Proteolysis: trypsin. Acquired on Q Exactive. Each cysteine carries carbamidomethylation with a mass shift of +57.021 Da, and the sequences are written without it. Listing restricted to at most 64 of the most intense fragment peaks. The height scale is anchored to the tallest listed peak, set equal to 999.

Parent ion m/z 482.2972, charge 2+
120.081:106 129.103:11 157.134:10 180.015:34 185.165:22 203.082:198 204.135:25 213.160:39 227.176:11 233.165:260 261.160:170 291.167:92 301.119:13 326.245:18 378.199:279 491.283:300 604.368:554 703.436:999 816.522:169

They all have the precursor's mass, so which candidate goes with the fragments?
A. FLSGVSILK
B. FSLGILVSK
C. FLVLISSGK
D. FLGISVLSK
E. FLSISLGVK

FLVLISSGK, listed as C.

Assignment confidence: 0.99
Fragment annotation: 204.14 y2, 291.17 y3, 378.20 y4, 491.28 y5, 604.37 y6, 703.44 y7, 816.52 y8, 261.16 b2, 129.10 y1-18, 233.17 a2, 185.17 int(LV-28), 213.16 int(LV), 227.18 int(LI), 326.25 int(LVL), 120.08 imm. F